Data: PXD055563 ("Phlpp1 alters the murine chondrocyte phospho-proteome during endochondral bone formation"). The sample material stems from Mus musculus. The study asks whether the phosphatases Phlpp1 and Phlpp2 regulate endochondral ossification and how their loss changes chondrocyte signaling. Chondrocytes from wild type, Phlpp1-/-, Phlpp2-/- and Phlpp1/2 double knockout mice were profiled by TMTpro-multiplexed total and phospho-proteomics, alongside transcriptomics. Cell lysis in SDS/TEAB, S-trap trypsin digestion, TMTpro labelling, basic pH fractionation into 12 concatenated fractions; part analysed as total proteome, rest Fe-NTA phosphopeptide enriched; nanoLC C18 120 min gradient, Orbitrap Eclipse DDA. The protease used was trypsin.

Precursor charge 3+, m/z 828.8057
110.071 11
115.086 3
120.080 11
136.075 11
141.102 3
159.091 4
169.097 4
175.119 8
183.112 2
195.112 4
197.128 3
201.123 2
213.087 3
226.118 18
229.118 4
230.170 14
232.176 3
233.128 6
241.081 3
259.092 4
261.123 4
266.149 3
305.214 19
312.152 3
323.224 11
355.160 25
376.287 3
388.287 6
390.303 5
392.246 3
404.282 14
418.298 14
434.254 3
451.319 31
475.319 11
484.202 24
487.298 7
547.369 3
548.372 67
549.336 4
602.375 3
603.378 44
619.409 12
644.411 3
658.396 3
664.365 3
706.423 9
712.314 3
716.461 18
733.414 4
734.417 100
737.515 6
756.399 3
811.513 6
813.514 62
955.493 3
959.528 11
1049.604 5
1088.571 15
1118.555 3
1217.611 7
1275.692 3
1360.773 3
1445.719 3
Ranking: {"(tmtpro)-VAQMPQEEVELLPPAPK(tmtpro)": 0.99}
PTMs: a TMTpro tag on the N-terminus and a TMTpro tag on K17; Calculated mass: 2483.3955 Da; Error: -0.1 ppm; Intensity explained: 73%; From protein: Bromodomain-containing protein 3 (Brd3, Q8K2F0); Protein's organism: Mus musculus; Measured neutral mass: 2483.395 Da; Order taken from the database: P5-Q6, V9-E10
Matched peaks: 451.319 y1 +K(tmtpro) | 548.372 y2 +P | 619.409 y3 +A | 716.461 y4 +P | 813.514 y5 +P | 404.282 b1 +(tmtpro)-V | 475.319 b2 +A | 603.378 b3 +Q | 734.417 b4 +M | 959.528 b6 +PQ | 1088.571 b7 +E | 1217.611 b8 +E | 1445.719 b10 +VE | 376.287 a1 | 706.423 a4 | 141.102 PA-CO internal | 169.097 PA internal | 195.112 PP internal | 201.123 EV-CO internal | 226.118 PQ internal | 229.118 EV internal | 241.081 EE-H2O internal | 259.092 EE internal | 266.149 PPA internal | 355.160 PQE internal | 484.202 PQEE internal | 712.314 PQEEVE internal | 305.214 tag ion